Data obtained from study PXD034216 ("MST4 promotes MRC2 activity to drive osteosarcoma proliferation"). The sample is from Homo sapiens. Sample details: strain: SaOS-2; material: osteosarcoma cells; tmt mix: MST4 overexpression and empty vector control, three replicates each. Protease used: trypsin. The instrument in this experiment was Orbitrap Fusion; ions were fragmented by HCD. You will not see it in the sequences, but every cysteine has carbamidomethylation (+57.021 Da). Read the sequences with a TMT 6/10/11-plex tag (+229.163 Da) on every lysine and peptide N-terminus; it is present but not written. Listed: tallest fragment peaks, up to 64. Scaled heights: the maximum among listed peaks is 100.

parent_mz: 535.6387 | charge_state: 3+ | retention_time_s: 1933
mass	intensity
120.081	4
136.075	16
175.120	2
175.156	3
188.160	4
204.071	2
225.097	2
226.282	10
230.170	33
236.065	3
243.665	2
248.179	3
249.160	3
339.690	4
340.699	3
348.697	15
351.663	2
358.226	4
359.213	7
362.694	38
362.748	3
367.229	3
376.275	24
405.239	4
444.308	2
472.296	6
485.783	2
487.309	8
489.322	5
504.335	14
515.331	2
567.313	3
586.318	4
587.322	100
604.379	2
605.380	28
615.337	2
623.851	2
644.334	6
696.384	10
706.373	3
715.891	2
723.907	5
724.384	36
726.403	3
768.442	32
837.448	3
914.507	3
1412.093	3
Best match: EIDHIYTQK [confident]
Modified residues: only the fixed ones
Theoretical neutral mass: 1603.8976 Da
Matched intensity: 76%
Bond coverage: 8 of 8
Taxon: Homo sapiens
Observed mass: 1603.894 Da
Fragment annotation: y1 = 376.275; y2 = 504.335; y3 = 605.380; y4 = 768.442; y7 2+ = 567.313; y8 2+ = 623.851; b1 = 359.213; b2 = 472.296; b3 = 587.322; b4 = 724.384; b4 2+ = 362.694; y2-NH3 = 487.309; y8-NH3 2+ = 615.337; b4-H2O = 706.373; a4 = 696.384; Imm-Y = 136.075; cleaved tag = 230.170